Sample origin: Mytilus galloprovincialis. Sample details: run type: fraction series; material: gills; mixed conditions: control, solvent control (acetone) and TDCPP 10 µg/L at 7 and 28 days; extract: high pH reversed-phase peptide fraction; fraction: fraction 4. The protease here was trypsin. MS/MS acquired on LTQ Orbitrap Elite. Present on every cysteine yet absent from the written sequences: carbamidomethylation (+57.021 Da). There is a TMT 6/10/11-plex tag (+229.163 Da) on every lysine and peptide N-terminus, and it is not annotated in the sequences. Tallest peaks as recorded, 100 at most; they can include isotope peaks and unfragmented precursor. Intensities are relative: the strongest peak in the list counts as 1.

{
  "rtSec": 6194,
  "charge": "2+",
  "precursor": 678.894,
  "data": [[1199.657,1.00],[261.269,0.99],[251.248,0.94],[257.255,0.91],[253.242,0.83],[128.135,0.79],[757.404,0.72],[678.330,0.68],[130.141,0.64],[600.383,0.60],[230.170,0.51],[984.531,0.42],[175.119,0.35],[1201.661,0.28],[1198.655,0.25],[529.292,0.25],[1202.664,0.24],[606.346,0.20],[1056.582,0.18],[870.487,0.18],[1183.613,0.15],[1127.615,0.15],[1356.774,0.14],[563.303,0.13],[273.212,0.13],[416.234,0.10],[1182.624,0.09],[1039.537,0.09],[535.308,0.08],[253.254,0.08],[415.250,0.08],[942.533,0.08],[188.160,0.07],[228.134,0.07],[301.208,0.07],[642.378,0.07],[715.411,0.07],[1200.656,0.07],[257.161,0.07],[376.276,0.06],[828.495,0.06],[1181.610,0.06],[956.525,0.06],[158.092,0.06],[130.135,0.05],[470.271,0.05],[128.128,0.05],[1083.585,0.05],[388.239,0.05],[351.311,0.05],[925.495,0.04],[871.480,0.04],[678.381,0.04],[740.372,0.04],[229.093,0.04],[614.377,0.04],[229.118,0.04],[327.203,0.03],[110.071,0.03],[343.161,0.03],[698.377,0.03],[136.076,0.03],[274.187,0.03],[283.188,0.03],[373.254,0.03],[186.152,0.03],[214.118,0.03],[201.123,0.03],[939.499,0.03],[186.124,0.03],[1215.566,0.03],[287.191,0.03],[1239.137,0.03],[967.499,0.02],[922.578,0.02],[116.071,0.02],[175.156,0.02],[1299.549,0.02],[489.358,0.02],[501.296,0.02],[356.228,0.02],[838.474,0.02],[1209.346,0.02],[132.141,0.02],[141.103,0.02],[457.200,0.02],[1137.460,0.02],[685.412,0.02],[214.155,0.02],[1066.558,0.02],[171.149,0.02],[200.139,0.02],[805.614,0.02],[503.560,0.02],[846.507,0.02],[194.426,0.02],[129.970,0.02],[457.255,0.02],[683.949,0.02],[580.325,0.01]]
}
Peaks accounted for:
| m/z | ion |
|---|---|
| 175.119 | y1 +R |
| 274.187 | y2 +V |
| 373.254 | y3 +V |
| 600.383 | y5 +LN |
| 715.411 | y6 +D |
| 828.495 | y7 +I |
| 942.533 | y8 +N |
| 1056.582 | y9 +N |
| 301.208 | b1 +A |
| 415.250 | b2 +N |
| 529.292 | b3 +N |
| 642.378 | b4 +I |
| 757.404 | b5 +D |
| 870.487 | b6 +L |
| 984.531 | b7 +N |
| 158.092 | y1-17 |
| 257.161 | y2-17 |
| 356.228 | y3-17 |
| 470.271 | y4-17 |
| 698.377 | y6-17 |
| 740.372 | b5-17 |
| 967.499 | b7-17 |
| 273.212 | a1 |
| 501.296 | a3 |
| 1356.774 | p |
| 327.203 | internal LNV |
| 343.161 | internal NID |
| 457.200 | internal NNID |
| 230.170 | tag ion |
| 128.128 | reporter ion |
| 128.135 | reporter ion |
| 130.135 | reporter ion |
| 130.141 | reporter ion |
Leading candidate: ANNIDLNVVR, confident, 99%
PTMs: only the fixed ones | Molecular formula: C55[13C]4H102N17[15N]O18 | Theoretical neutral mass: 1355.7724 Da | Explained intensity: 40% | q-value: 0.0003